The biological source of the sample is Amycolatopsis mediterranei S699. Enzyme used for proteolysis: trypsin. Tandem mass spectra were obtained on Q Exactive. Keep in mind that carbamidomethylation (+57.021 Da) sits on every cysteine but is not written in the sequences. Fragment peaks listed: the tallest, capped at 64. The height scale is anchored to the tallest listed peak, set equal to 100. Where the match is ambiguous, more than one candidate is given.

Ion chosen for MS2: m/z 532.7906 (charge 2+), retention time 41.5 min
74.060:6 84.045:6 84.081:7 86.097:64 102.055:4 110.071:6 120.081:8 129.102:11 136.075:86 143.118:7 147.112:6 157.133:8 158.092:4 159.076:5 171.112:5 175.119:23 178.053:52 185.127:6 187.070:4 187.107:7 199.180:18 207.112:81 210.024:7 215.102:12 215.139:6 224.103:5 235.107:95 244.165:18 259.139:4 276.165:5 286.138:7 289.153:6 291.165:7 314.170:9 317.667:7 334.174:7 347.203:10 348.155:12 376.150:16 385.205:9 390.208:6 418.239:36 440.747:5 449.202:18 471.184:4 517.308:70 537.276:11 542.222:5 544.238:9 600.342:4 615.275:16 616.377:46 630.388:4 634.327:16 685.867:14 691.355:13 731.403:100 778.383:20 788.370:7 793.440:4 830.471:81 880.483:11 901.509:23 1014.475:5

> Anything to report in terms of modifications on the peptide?
No reportable modification.

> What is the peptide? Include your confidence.
YAVDVVAATR
Certainty: 0.99

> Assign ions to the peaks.
  74.060 imm. T
  136.075 imm. Y
  143.118 internal AV-CO
  158.092 y1-NH3
  171.112 internal AV
  175.119 y1
  187.107 internal VD-CO
  207.112 a2
  215.102 internal VD
  235.107 b2
  259.139 y2-NH3
  276.165 y2
  286.138 internal AVD
  314.170 internal VDV
  334.174 b3
  347.203 y3
  385.205 internal AVDV
  418.239 y4
  449.202 b4
  517.308 y5
  616.377 y6
  731.403 y7
  830.471 y8
  901.509 y9

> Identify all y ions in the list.
y1, y2, y3, y4, y5, y6, y7, y8 and y9.

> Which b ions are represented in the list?
b2, b3 and b4.

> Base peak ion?
It is y7 at m/z 731.403: the last 7 residues (DVVAATR), charge 1+.